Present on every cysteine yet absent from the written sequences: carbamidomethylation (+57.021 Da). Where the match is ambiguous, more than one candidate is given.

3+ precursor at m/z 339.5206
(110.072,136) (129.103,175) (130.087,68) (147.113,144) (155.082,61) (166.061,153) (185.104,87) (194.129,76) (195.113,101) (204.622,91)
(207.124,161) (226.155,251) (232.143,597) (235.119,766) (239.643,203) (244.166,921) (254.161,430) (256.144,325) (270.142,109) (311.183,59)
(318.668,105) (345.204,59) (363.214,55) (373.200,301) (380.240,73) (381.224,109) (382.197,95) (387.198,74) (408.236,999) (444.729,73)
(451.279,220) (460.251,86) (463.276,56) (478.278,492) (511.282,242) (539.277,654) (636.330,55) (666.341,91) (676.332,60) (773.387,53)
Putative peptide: PRPGMPHPK
Certainty: high
PTMs: none
Chemical formula: C45H73N15O10S
Explained intensity: 76%
Bond coverage: 8 of 8
Protein: PILR alpha-associated neural protein (PIANP, Q8IYJ0)
Residues: 259-267
Neutral mass: 1015.540 Da
Residues the ladder does not order: none
Fragment assignments:
- 147.113: y1
- 244.166: y2
- 381.224: y3
- 478.278: y4
- 239.643: y4(2+)
- 666.341: y6
- 382.197: y7(2+)
- 460.251: y8(2+)
- 254.161: b2
- 408.236: b4
- 204.622: b4(2+)
- 539.277: b5
- 270.142: b5(2+)
- 636.330: b6
- 318.668: b6(2+)
- 773.387: b7
- 387.198: b7(2+)
- 129.103: y1-H2O
- 130.087: y1-NH3
- 226.155: y2-H2O
- 363.214: y3-H2O
- 380.240: a4
- 511.282: a5
- 155.082: internal-PG
- 207.124: internal-PH-CO
- 235.119: internal-PH
- 311.183: internal-RPG
- 110.072: immonium H

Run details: organism=Homo sapiens. Fragmentation method: HCD.